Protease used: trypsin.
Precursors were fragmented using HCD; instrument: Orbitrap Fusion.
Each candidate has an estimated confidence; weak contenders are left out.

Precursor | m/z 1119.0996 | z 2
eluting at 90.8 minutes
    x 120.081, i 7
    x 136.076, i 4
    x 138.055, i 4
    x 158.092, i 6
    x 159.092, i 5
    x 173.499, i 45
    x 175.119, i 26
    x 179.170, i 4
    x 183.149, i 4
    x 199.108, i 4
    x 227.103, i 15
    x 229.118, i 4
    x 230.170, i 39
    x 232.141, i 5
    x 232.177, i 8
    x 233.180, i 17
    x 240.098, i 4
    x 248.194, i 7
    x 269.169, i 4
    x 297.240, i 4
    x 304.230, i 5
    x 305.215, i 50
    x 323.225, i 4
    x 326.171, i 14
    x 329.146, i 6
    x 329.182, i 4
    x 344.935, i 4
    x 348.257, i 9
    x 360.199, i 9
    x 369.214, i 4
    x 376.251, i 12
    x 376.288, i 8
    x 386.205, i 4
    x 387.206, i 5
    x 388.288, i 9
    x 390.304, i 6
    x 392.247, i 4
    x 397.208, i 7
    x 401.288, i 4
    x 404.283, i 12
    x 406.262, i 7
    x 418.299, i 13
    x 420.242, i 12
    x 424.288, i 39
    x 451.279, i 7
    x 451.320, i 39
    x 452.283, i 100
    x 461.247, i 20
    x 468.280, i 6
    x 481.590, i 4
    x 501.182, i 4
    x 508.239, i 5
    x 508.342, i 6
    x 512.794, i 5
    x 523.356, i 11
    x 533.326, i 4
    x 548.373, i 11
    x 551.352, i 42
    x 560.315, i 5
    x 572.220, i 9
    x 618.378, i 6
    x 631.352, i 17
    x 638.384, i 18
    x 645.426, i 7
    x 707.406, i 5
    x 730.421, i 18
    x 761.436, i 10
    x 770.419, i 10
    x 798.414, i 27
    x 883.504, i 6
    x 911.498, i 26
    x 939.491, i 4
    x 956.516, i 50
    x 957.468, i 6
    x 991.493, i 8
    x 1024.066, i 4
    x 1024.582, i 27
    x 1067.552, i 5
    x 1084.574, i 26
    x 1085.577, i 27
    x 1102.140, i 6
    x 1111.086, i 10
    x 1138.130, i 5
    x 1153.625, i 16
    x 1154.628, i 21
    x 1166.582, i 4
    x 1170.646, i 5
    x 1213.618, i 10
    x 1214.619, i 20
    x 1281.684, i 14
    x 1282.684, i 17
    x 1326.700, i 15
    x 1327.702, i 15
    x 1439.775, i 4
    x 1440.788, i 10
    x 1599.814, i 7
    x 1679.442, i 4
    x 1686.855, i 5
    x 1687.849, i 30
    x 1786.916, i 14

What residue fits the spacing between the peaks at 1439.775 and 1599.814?
Between the peaks lies a gap of 160.039, matching cysteine (C) with carbamidomethylation, for which the residue mass is 160.031.

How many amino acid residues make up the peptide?
Number of residues: 18.

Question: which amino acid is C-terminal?
R (arginine).

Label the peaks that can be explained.
- 175.119: y1 +R
- 232.141: y2 +G
- 360.199: y4 +GA
- 461.247: y5 +T
- 560.315: y6 +V
- 631.352: y7 +A
- 730.421: y8 +V
- 956.516: y10 +PE
- 1084.574: y11 +Q
- 1213.618: y12 +E
- 1326.700: y13 +L
- 1439.775: y14 +L
- 1599.814: y15 +C[Carbamidomethyl]
- 1686.855: y16 +S
- 452.283: b1 +[TMTpro]-F
- 551.352: b2 +V
- 638.384: b3 +S
- 798.414: b4 +C[Carbamidomethyl]
- 911.498: b5 +L
- 1024.582: b6 +L
- 1153.625: b7 +E
- 1281.684: b8 +Q
- 158.092: y1-NH3
- 939.491: y10-NH3
- 1067.552: y11-NH3
- 424.288: a1
- 523.356: a2
- 770.419: a4
- 883.504: a5
- 199.108: internal PE-CO
- 227.103: internal PE
- 229.118: internal EV
- 326.171: internal PEV
- 329.182: internal AVTG
- 387.206: internal C[Carbamidomethyl]LL
- 397.208: internal PEVA
- 120.081: Imm-F
- 305.215: cleaved tag
- 1085.577: y11 isotope
- 1154.628: b7 isotope
- 1282.684: b8 isotope
- 1327.702: y13 isotope

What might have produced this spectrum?
[TMTpro]-FVSC[Carbamidomethyl]LLEQPEVAVTGAGR (99%)

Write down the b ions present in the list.
b1, b2, b3, b4, b5, b6, b7 and b8.

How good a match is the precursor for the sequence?
The m/z should be 1119.0996 in theory, so the error is 0.0 ppm.

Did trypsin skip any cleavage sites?
Zero.